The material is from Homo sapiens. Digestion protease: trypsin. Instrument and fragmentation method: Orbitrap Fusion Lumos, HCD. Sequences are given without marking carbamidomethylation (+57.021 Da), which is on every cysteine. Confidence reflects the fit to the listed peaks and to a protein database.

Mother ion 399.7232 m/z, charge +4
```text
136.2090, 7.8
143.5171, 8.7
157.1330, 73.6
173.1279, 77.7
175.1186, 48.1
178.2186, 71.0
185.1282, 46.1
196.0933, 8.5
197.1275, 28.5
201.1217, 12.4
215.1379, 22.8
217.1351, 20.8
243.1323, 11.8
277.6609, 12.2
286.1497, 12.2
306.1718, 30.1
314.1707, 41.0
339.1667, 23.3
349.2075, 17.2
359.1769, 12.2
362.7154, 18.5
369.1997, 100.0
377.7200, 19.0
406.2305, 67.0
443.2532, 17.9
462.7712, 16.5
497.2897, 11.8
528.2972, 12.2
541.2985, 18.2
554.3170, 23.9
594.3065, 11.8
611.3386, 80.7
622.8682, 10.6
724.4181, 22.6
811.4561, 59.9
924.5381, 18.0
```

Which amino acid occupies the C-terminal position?
R = arginine.

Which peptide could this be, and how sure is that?
#1 ALELNMLSLK[GG]GHR - 0.99

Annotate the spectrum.
157.1330 a2
173.1279 LS-CO internal
175.1186 y1
185.1282 b2
201.1217 LS internal
215.1379 LE-CO internal
243.1323 LE internal
306.1718 y4^2+
314.1707 b3
359.1769 LNM internal
362.7154 y5^2+
369.1997 y3
406.2305 y6^2+
462.7712 y7^2+
528.2972 y8^2+
541.2985 b5
594.3065 y4-NH3
611.3386 y4
724.4181 y5
811.4561 y6
924.5381 y7

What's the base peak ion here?
The annotation at m/z 369.1997 is y3, which stands for the last 3 residues (GHR), charge 1+.

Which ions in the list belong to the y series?
y1, y3, y4, y5, y6, y7 and y8.

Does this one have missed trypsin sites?
Missed cleavages: none.

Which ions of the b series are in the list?
b2, b3 and b5.